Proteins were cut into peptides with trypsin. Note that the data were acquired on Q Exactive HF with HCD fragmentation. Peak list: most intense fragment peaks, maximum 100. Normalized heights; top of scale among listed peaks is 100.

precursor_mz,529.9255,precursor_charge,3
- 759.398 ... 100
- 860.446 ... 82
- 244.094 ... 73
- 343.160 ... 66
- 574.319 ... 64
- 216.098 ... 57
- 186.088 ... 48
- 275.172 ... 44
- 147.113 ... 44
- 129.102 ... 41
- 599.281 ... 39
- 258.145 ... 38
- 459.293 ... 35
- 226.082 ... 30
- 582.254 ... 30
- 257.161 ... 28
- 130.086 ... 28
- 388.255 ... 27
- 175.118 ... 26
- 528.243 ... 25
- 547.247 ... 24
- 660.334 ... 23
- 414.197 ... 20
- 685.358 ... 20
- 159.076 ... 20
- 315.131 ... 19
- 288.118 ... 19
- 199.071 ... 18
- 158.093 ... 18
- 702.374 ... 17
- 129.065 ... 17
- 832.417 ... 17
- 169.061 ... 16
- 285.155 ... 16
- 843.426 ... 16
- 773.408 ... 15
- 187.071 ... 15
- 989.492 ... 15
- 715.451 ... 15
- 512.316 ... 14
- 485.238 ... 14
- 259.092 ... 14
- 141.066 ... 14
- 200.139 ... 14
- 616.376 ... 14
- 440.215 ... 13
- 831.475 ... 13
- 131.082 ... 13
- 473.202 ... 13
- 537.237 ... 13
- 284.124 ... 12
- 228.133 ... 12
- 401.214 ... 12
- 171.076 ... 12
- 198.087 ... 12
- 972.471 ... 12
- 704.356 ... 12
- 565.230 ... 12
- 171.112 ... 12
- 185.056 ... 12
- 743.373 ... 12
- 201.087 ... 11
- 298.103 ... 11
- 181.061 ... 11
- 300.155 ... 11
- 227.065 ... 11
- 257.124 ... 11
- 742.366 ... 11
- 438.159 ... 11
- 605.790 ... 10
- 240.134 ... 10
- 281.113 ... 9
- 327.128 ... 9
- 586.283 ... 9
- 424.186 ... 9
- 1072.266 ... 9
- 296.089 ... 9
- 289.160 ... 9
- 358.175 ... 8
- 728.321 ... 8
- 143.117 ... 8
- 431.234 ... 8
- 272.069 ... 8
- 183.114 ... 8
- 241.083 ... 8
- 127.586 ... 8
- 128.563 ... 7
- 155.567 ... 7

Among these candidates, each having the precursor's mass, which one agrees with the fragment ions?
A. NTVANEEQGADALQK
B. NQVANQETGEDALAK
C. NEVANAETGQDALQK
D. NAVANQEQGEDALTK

Answer C: NEVANAETGQDALQK.

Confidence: very high
Labelled peaks: y1-H2O = 129.102, y1-NH3 = 130.086, int(TG-CO) = 131.082, int(TG-H2O) = 141.066, int(VA-CO) = 143.117, y1 = 147.113, int(AN-CO) = 158.093, int(TG) = 159.076, int(VA) = 171.112, int(AN) = 186.088, int(DA) = 187.071, int(AE) = 201.087, a2 = 216.098, b2-H2O = 226.082, b2-NH3 = 227.065, b2 = 244.094, int(ANA) = 257.124, y2-H2O = 257.161, y2-NH3 = 258.145, y2 = 275.172, int(VAN) = 285.155, int(ETG) = 288.118, int(EVA) = 300.155, int(NAE) = 315.131, b3 = 343.160, y3 = 388.255, b4 = 414.197, y4 = 459.293, b5 = 528.243, y5 = 574.319, b6-NH3 = 582.254, b6 = 599.281, y6-NH3 = 685.358, y6 = 702.374, b7 = 728.321, y7-NH3 = 742.366, y7 = 759.398, y8-NH3 = 843.426, y8 = 860.446, y9-NH3 = 972.471, y9 = 989.492